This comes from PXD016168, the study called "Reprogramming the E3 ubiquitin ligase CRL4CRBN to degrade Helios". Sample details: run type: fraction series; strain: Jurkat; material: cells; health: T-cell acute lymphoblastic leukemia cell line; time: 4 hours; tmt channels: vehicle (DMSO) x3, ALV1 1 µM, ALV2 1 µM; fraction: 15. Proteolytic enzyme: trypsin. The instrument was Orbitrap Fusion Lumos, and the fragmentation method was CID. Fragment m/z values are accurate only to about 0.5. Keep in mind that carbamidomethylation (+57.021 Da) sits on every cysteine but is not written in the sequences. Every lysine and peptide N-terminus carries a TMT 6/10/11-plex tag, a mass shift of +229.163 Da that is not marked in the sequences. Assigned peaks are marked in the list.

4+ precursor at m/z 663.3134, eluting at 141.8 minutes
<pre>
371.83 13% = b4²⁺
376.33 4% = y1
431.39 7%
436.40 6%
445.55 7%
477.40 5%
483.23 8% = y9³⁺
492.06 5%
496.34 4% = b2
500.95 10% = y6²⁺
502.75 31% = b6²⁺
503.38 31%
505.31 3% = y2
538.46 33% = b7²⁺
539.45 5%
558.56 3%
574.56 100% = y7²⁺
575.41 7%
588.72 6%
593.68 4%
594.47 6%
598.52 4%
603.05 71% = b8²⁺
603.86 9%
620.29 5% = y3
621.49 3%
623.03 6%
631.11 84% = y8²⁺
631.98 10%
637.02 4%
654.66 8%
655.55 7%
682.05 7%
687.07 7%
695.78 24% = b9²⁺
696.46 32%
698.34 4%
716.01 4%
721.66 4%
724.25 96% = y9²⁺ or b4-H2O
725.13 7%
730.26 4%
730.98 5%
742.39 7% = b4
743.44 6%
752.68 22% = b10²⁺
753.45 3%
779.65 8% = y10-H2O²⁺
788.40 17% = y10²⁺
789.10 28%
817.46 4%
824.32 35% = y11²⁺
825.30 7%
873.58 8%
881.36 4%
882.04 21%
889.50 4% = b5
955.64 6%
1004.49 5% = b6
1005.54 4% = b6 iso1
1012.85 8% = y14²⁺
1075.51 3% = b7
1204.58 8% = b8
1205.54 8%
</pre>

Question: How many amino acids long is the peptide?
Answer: Its length is 17 residues.

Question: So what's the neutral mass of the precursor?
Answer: Result 2649.224 Da; calc: (m/z − 1.00728) × 4.

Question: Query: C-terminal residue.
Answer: Residue: lysine (K).

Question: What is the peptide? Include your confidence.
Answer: HEMDFDAEWLFENHDEK
Confidence: 0.99
Alternative assignments: nothing close

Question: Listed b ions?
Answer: b2, b4, b5, b6, b7, b8, b9 and b10.